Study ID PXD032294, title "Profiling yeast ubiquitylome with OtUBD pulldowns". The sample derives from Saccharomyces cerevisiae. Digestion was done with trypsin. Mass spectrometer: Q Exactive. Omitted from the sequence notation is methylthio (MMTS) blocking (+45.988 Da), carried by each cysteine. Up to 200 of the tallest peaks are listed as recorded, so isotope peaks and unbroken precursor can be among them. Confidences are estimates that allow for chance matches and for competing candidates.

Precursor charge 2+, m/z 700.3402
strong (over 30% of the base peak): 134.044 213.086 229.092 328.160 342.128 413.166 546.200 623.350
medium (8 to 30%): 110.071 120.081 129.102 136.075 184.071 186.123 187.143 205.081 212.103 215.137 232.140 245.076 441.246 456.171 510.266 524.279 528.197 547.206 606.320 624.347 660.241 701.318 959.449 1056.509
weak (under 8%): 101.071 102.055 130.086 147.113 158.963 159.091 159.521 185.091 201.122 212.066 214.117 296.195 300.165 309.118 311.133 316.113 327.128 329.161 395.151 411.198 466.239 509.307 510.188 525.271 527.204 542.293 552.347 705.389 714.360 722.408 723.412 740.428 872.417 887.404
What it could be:
1. NNVLTVVNPDEAD: 0.99
Monoisotopic mass: 1398.6627 Da
Mass error: +2.3 ppm
Explained intensity: 70%
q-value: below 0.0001
Taxon: Saccharomyces cerevisiae
Observed mass: 1398.666 Da
Stretches of unproven order: P9-E11
Ion assignments:
* 134.04 = y1
* 205.08 = y2
* 546.20 = y5
* 660.24 = y6
* 229.09 = b2
* 328.16 = b3
* 441.25 = b4
* 542.29 = b5
* 740.43 = b7
* 316.11 = y3-H2O
* 528.20 = y5-H2O
* 212.07 = b2-NH3
* 311.13 = b3-NH3
* 524.28 = b5-H2O
* 525.27 = b5-NH3
* 623.35 = b6-H2O
* 722.41 = b7-H2O
* 723.41 = b7-NH3
* 300.17 = a3
* 185.09 = internal-PD-CO
* 186.12 = internal-NV-CO
* 187.14 = internal-LT-CO
* 201.12 = internal-TV
* 212.10 = internal-NP
* 213.09 = internal-PD
* 214.12 = internal-NV
* 215.14 = internal-LT
* 245.08 = internal-DE
* 327.13 = internal-NPD
* 342.13 = internal-PDE
* 413.17 = internal-PDEA
* 456.17 = internal-NPDE
* 102.06 = Imm-E
* 329.16 = b3 iso1
* 547.21 = y5 iso1